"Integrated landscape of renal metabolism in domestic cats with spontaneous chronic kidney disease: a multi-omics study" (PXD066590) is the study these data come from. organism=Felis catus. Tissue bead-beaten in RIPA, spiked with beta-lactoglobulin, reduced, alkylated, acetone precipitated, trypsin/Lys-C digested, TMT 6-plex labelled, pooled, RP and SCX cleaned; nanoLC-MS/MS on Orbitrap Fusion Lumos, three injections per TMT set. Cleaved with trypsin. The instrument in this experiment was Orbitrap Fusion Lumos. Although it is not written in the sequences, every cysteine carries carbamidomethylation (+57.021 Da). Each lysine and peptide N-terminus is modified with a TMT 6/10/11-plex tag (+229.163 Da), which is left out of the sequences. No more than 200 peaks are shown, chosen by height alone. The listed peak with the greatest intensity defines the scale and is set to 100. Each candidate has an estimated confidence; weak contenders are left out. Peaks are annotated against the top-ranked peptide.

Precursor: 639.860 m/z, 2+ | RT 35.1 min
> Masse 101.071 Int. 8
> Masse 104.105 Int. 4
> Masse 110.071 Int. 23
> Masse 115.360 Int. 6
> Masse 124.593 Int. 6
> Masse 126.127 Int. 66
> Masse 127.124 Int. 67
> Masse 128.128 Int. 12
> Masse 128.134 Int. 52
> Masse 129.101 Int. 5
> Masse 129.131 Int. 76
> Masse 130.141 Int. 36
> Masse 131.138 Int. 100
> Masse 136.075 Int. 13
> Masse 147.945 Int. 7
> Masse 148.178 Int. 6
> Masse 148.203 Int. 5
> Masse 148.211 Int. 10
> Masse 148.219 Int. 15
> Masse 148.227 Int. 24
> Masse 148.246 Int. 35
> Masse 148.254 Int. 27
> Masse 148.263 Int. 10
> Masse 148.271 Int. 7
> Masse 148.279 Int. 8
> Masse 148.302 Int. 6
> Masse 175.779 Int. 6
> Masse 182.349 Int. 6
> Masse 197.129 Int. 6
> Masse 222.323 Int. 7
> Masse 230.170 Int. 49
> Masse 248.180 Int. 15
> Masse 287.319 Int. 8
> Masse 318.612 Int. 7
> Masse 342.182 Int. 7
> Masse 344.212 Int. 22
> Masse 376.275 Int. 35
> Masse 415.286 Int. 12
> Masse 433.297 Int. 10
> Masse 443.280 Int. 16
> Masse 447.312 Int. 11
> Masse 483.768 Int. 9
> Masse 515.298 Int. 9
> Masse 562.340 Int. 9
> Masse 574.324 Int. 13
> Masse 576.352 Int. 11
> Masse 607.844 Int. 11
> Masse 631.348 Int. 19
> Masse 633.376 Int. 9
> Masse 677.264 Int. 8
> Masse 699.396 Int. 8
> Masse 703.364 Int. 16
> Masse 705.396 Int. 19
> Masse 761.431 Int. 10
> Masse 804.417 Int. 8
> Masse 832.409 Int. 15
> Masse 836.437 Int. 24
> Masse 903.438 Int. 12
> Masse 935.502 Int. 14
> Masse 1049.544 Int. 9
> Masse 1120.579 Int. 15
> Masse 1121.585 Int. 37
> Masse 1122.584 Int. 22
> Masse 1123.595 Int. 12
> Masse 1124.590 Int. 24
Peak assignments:
y1 376.275
y2 447.312
y3 576.352
y4 705.396
y5 836.437
y6 935.502
b1 344.212
b2 443.280
b3 574.324
b4 703.364
b5 832.409
b6 903.438
a2 415.286
parent-NH3++ 631.348
cleaved tag 230.170
reporter 126.127
reporter 127.124
reporter 128.128
reporter 128.134
reporter 129.131
reporter 130.141
reporter 131.138
Peptide candidates:
1) NVMEEAK (confidence 99%)
PTMs: only the fixed ones
Molecular formula: C49[13C]8H97N11[15N]2O17S
Share of listed intensity explained: 58%
Bond coverage: 6 of 6
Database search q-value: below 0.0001
From protein: Coatomer subunit beta' (COPB2, A0ABI7XSD1)
Position in protein: 834-840
Stretches of unproven order: none